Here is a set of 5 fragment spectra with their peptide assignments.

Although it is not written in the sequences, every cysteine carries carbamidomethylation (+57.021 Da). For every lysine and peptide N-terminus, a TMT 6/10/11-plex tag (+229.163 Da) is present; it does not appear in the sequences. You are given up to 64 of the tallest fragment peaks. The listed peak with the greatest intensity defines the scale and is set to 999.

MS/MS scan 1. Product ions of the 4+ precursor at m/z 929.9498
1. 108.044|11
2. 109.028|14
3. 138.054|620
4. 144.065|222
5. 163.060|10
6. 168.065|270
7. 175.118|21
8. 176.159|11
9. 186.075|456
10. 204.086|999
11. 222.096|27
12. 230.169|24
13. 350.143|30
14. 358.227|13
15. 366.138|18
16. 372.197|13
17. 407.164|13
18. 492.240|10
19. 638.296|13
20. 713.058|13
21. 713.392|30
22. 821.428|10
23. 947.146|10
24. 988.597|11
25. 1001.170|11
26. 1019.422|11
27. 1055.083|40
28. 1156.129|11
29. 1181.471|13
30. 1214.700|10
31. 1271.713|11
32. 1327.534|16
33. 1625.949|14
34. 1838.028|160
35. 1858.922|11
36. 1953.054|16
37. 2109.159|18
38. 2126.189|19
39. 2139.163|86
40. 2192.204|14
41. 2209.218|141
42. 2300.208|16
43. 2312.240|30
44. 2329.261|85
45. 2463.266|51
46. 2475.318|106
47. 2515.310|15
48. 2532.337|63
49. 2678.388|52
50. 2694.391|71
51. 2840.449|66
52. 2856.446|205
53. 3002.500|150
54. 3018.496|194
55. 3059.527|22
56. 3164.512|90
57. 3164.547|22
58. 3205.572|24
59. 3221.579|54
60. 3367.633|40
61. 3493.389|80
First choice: QCIKPGEVVRPDNR carrying about 1591 Da of N-glycan of unsettled composition
Posterior probability: 90%
Fragment ions:
1. 108.044|11 (none)
2. 109.028|14 (none)
3. 138.054|620 (oxonium HexNAc fragment)
4. 144.065|222 (oxonium HexNAc fragment)
5. 163.060|10 (none)
6. 168.065|270 (oxonium HexNAc-2H2O)
7. 175.118|21 (y1)
8. 176.159|11 (none)
9. 186.075|456 (oxonium HexNAc-H2O)
10. 204.086|999 (oxonium HexNAc)
11. 222.096|27 (none)
12. 230.169|24 (whole tag)
13. 350.143|30 (none)
14. 358.227|13 (b1)
15. 366.138|18 (oxonium HexHexNAc)
16. 372.197|13 (none)
17. 407.164|13 (none)
18. 492.240|10 (none)
19. 638.296|13 (none)
20. 713.058|13 (none)
21. 713.392|30 (none)
22. 821.428|10 (none)
23. 947.146|10 (none)
24. 988.597|11 (b4)
25. 1001.170|11 (none)
26. 1019.422|11 (none)
27. 1055.083|40 (none)
28. 1156.129|11 (none)
29. 1181.471|13 (none)
30. 1214.700|10 (none)
31. 1271.713|11 (b7)
32. 1327.534|16 (none)
33. 1625.949|14 (b10)
34. 1838.028|160 (b12)
35. 1858.922|11 (none)
36. 1953.054|16 (none)
37. 2109.159|18 (none)
38. 2126.189|19 (Y0)
39. 2139.163|86 (none)
40. 2192.204|14 (none)
41. 2209.218|141 (none)
42. 2300.208|16 (none)
43. 2312.240|30 (none)
44. 2329.261|85 (Y1)
45. 2463.266|51 (none)
46. 2475.318|106 (Y1+Fuc)
47. 2515.310|15 (none)
48. 2532.337|63 (Y2)
49. 2678.388|52 (Y2+Fuc)
50. 2694.391|71 (Y3)
51. 2840.449|66 (none)
52. 2856.446|205 (Y4)
53. 3002.500|150 (none)
54. 3018.496|194 (Y5)
55. 3059.527|22 (none)
56. 3164.512|90 (none)
57. 3164.547|22 (none)
58. 3205.572|24 (none)
59. 3221.579|54 (none)
60. 3367.633|40 (none)
61. 3493.389|80 (none)

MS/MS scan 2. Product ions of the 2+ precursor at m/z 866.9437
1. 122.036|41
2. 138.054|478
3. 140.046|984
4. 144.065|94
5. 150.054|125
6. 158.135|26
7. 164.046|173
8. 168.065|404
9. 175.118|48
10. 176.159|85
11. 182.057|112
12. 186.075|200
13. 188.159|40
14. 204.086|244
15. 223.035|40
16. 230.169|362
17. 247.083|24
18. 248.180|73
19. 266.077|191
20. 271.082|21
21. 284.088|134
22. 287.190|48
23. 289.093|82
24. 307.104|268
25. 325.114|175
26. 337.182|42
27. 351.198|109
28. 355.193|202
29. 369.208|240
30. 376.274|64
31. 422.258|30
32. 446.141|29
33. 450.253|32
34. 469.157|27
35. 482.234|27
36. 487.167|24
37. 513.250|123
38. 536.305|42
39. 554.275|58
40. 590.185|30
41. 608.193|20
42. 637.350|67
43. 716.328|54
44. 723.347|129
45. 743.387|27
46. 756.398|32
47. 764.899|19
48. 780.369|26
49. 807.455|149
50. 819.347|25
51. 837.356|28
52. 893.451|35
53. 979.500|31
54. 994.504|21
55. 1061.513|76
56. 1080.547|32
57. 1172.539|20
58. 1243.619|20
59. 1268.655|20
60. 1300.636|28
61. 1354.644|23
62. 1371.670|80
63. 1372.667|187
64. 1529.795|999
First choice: GYTGDGITCK plus O-linked sugar of composition HexNAc1 (+203.079 Da), site not determined
Posterior probability: 90%
Fragment ions:
1. 122.036|41 (none)
2. 138.054|478 (oxonium HexNAc fragment)
3. 140.046|984 (none)
4. 144.065|94 (oxonium HexNAc fragment)
5. 150.054|125 (none)
6. 158.135|26 (none)
7. 164.046|173 (none)
8. 168.065|404 (oxonium HexNAc-2H2O)
9. 175.118|48 (none)
10. 176.159|85 (none)
11. 182.057|112 (none)
12. 186.075|200 (oxonium HexNAc-H2O)
13. 188.159|40 (none)
14. 204.086|244 (oxonium HexNAc)
15. 223.035|40 (none)
16. 230.169|362 (whole tag)
17. 247.083|24 (none)
18. 248.180|73 (none)
19. 266.077|191 (none)
20. 271.082|21 (none)
21. 284.088|134 (none)
22. 287.190|48 (b1)
23. 289.093|82 (none)
24. 307.104|268 (none)
25. 325.114|175 (none)
26. 337.182|42 (none)
27. 351.198|109 (none)
28. 355.193|202 (none)
29. 369.208|240 (none)
30. 376.274|64 (y1)
31. 422.258|30 (a2)
32. 446.141|29 (none)
33. 450.253|32 (b2)
34. 469.157|27 (none)
35. 482.234|27 (none)
36. 487.167|24 (none)
37. 513.250|123 (none)
38. 536.305|42 (y2)
39. 554.275|58 (none)
40. 590.185|30 (none)
41. 608.193|20 (none)
42. 637.350|67 (y3)
43. 716.328|54 (none)
44. 723.347|129 (b5)
45. 743.387|27 (none)
46. 756.398|32 (none)
47. 764.899|19 (none)
48. 780.369|26 (b6)
49. 807.455|149 (y5)
50. 819.347|25 (none)
51. 837.356|28 (none)
52. 893.451|35 (b7)
53. 979.500|31 (y7)
54. 994.504|21 (b8)
55. 1061.513|76 (none)
56. 1080.547|32 (y8)
57. 1172.539|20 (none)
58. 1243.619|20 (y9)
59. 1268.655|20 (none)
60. 1300.636|28 (none)
61. 1354.644|23 (none)
62. 1371.670|80 (none)
63. 1372.667|187 (none)
64. 1529.795|999 (Y0)

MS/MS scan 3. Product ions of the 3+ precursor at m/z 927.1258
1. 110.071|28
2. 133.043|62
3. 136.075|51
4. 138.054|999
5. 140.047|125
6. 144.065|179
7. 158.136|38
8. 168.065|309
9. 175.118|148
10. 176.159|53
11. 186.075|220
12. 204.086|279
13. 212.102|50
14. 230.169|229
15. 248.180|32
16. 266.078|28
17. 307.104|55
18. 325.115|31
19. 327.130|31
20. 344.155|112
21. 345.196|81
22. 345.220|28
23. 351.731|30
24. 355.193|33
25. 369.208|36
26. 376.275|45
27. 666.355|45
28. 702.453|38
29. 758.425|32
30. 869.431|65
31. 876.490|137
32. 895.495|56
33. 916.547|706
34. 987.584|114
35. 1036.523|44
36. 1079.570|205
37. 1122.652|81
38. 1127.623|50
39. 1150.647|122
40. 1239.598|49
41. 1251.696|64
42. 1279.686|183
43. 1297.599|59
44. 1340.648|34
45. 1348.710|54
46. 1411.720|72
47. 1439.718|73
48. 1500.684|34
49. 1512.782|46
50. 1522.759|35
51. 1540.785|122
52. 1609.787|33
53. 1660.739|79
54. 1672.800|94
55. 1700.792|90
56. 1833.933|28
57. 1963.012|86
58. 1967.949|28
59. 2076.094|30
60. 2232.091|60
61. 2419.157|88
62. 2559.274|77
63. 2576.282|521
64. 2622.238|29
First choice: DKVDAYECTCPLGYTGLR and O-linked sugar of composition HexNAc1 (+203.079 Da), position not fixed by the fragments
Posterior probability: 90%
Fragment ions:
1. 110.071|28 (none)
2. 133.043|62 (imm C(cam))
3. 136.075|51 (imm Y)
4. 138.054|999 (oxonium HexNAc fragment)
5. 140.047|125 (none)
6. 144.065|179 (oxonium HexNAc fragment)
7. 158.136|38 (none)
8. 168.065|309 (oxonium HexNAc-2H2O)
9. 175.118|148 (y1)
10. 176.159|53 (none)
11. 186.075|220 (oxonium HexNAc-H2O)
12. 204.086|279 (oxonium HexNAc)
13. 212.102|50 (none)
14. 230.169|229 (whole tag)
15. 248.180|32 (none)
16. 266.078|28 (none)
17. 307.104|55 (none)
18. 325.115|31 (none)
19. 327.130|31 (none)
20. 344.155|112 (none)
21. 345.196|81 (b1)
22. 345.220|28 (y3)
23. 351.731|30 (b2^2+)
24. 355.193|33 (none)
25. 369.208|36 (none)
26. 376.275|45 (none)
27. 666.355|45 (y6)
28. 702.453|38 (b2)
29. 758.425|32 (none)
30. 869.431|65 (none)
31. 876.490|137 (y8)
32. 895.495|56 (none)
33. 916.547|706 (b4)
34. 987.584|114 (b5)
35. 1036.523|44 (y9)
36. 1079.570|205 (none)
37. 1122.652|81 (a6)
38. 1127.623|50 (none)
39. 1150.647|122 (b6)
40. 1239.598|49 (none)
41. 1251.696|64 (a7)
42. 1279.686|183 (b7)
43. 1297.599|59 (y11)
44. 1340.648|34 (none)
45. 1348.710|54 (none)
46. 1411.720|72 (a8)
47. 1439.718|73 (b8)
48. 1500.684|34 (none)
49. 1512.782|46 (none)
50. 1522.759|35 (b9-H2O)
51. 1540.785|122 (none)
52. 1609.787|33 (none)
53. 1660.739|79 (y14)
54. 1672.800|94 (a10)
55. 1700.792|90 (b10)
56. 1833.933|28 (none)
57. 1963.012|86 (none)
58. 1967.949|28 (b13)
59. 2076.094|30 (none)
60. 2232.091|60 (none)
61. 2419.157|88 (none)
62. 2559.274|77 (none)
63. 2576.282|521 (Y0)
64. 2622.238|29 (none)

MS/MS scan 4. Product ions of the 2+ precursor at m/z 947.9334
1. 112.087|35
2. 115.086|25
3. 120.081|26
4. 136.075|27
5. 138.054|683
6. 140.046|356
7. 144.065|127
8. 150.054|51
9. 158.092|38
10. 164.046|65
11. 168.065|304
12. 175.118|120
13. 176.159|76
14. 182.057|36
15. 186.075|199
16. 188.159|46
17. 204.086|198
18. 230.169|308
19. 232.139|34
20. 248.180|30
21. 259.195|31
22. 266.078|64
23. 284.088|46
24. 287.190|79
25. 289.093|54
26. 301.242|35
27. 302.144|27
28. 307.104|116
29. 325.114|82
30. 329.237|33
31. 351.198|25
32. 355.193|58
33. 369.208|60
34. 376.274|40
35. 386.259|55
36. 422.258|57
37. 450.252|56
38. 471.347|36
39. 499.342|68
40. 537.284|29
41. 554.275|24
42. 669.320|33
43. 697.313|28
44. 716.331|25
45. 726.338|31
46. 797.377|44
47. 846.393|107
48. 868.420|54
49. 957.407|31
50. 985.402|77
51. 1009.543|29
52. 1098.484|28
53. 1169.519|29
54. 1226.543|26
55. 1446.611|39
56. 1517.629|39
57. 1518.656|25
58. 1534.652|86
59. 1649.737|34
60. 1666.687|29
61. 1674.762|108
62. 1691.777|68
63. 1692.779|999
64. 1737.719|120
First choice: GYSCQCLAGFSGR + O-linked sugar of composition HexNAc1 (+203.079 Da) (site open)
Posterior probability: 90%
Fragment ions:
1. 112.087|35 (imm R-NH3)
2. 115.086|25 (none)
3. 120.081|26 (imm F)
4. 136.075|27 (imm Y)
5. 138.054|683 (oxonium HexNAc fragment)
6. 140.046|356 (none)
7. 144.065|127 (oxonium HexNAc fragment)
8. 150.054|51 (none)
9. 158.092|38 (y1-NH3)
10. 164.046|65 (none)
11. 168.065|304 (oxonium HexNAc-2H2O)
12. 175.118|120 (y1)
13. 176.159|76 (none)
14. 182.057|36 (none)
15. 186.075|199 (oxonium HexNAc-H2O)
16. 188.159|46 (none)
17. 204.086|198 (oxonium HexNAc)
18. 230.169|308 (whole tag)
19. 232.139|34 (y2)
20. 248.180|30 (none)
21. 259.195|31 (a1)
22. 266.078|64 (none)
23. 284.088|46 (none)
24. 287.190|79 (b1)
25. 289.093|54 (int(CQ))
26. 301.242|35 (none)
27. 302.144|27 (y3-NH3)
28. 307.104|116 (none)
29. 325.114|82 (none)
30. 329.237|33 (none)
31. 351.198|25 (none)
32. 355.193|58 (none)
33. 369.208|60 (none)
34. 376.274|40 (none)
35. 386.259|55 (none)
36. 422.258|57 (a2)
37. 450.252|56 (b2)
38. 471.347|36 (none)
39. 499.342|68 (none)
40. 537.284|29 (b3)
41. 554.275|24 (none)
42. 669.320|33 (a4)
43. 697.313|28 (b4)
44. 716.331|25 (none)
45. 726.338|31 (none)
46. 797.377|44 (none)
47. 846.393|107 (Y0^2+)
48. 868.420|54 (none)
49. 957.407|31 (a6)
50. 985.402|77 (b6)
51. 1009.543|29 (none)
52. 1098.484|28 (b7)
53. 1169.519|29 (b8)
54. 1226.543|26 (b9)
55. 1446.611|39 (none)
56. 1517.629|39 (none)
57. 1518.656|25 (none)
58. 1534.652|86 (none)
59. 1649.737|34 (none)
60. 1666.687|29 (none)
61. 1674.762|108 (none)
62. 1691.777|68 (Y0)
63. 1692.779|999 (none)
64. 1737.719|120 (none)

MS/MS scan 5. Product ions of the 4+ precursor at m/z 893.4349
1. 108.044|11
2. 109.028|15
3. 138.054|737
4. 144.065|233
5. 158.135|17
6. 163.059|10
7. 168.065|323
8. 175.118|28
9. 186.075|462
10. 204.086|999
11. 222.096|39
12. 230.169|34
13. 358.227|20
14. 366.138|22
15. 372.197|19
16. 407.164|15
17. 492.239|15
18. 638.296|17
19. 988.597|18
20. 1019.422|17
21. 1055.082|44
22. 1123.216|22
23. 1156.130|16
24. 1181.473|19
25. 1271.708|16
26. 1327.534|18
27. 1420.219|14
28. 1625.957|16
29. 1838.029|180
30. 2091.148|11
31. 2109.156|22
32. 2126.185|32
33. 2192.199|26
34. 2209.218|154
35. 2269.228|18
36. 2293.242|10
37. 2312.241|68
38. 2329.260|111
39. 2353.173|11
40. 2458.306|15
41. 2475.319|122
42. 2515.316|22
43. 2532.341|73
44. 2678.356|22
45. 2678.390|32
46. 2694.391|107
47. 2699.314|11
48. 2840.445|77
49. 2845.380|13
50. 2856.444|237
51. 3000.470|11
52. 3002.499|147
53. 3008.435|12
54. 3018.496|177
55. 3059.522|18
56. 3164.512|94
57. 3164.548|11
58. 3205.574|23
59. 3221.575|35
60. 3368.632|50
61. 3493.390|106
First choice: QCIKPGEVVRPDN[+1444.5339]R
Posterior probability: 90%
Elemental formula: C141[13C]8H250N30[15N]2O65S
Fragment ions:
1. 108.044|11 (none)
2. 109.028|15 (none)
3. 138.054|737 (oxonium HexNAc fragment)
4. 144.065|233 (oxonium HexNAc fragment)
5. 158.135|17 (none)
6. 163.059|10 (none)
7. 168.065|323 (oxonium HexNAc-2H2O)
8. 175.118|28 (y1)
9. 186.075|462 (oxonium HexNAc-H2O)
10. 204.086|999 (oxonium HexNAc)
11. 222.096|39 (none)
12. 230.169|34 (whole tag)
13. 358.227|20 (b1)
14. 366.138|22 (oxonium HexHexNAc)
15. 372.197|19 (none)
16. 407.164|15 (none)
17. 492.239|15 (none)
18. 638.296|17 (none)
19. 988.597|18 (b4)
20. 1019.422|17 (none)
21. 1055.082|44 (none)
22. 1123.216|22 (none)
23. 1156.130|16 (none)
24. 1181.473|19 (none)
25. 1271.708|16 (b7)
26. 1327.534|18 (none)
27. 1420.219|14 (none)
28. 1625.957|16 (b10)
29. 1838.029|180 (b12)
30. 2091.148|11 (none)
31. 2109.156|22 (none)
32. 2126.185|32 (Y0)
33. 2192.199|26 (none)
34. 2209.218|154 (none)
35. 2269.228|18 (none)
36. 2293.242|10 (none)
37. 2312.241|68 (none)
38. 2329.260|111 (Y1)
39. 2353.173|11 (none)
40. 2458.306|15 (none)
41. 2475.319|122 (Y1+Fuc)
42. 2515.316|22 (none)
43. 2532.341|73 (Y2)
44. 2678.356|22 (none)
45. 2678.390|32 (Y2+Fuc)
46. 2694.391|107 (Y3)
47. 2699.314|11 (none)
48. 2840.445|77 (none)
49. 2845.380|13 (none)
50. 2856.444|237 (Y4)
51. 3000.470|11 (none)
52. 3002.499|147 (none)
53. 3008.435|12 (none)
54. 3018.496|177 (Y5)
55. 3059.522|18 (none)
56. 3164.512|94 (none)
57. 3164.548|11 (none)
58. 3205.574|23 (none)
59. 3221.575|35 (none)
60. 3368.632|50 (none)
61. 3493.390|106 (none)

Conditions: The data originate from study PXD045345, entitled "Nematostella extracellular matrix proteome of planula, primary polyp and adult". Source species: Nematostella vectensis. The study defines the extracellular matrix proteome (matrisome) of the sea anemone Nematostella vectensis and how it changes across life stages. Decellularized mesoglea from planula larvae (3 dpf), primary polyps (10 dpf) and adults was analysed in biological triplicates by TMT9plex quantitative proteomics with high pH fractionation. The digest was prepared with trypsin. Recorded on Q Exactive.